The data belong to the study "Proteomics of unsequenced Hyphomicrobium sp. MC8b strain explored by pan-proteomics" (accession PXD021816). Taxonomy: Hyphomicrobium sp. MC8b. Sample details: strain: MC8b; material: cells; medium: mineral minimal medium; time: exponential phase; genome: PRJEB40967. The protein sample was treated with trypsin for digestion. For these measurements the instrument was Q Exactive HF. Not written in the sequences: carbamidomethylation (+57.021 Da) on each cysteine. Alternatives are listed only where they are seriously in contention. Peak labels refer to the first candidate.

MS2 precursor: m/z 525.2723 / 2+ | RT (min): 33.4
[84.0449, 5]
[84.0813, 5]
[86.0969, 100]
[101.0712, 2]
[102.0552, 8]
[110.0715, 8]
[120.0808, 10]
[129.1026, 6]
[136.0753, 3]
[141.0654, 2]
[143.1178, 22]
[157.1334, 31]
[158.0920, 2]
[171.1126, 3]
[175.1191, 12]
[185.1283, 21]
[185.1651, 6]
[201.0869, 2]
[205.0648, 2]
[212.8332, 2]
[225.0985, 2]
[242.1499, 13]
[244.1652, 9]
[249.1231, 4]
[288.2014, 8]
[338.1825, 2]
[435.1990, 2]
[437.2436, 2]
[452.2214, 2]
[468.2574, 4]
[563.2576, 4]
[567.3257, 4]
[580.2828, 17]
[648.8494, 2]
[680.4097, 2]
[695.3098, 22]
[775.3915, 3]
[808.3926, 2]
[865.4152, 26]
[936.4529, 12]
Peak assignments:
- y1, 175.12
- y2, 338.18
- y3, 452.22
- y4, 580.28
- y5, 695.31
- y6, 808.39
- y7, 865.42
- y8, 936.45
- b2, 185.13
- b3, 242.15
- y1-NH3, 158.09
- y3-NH3, 435.20
- y4-NH3, 563.26
- a2, 157.13
- internal GI-CO, 143.12
- internal GI, 171.11
- imm(Q-NH3), 84.04
- imm(L/I), 86.10
- imm(Q), 101.07
- imm(Y), 136.08
Candidate: LAGIDQNYR - 99%
Modifications: none
Monoisotopic mass: 1048.5302 Da
Error: -0.1 ppm
Matched intensity: 77%
Backbone bonds with an ion: 8 of 8
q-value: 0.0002
Order not shown by the fragments: none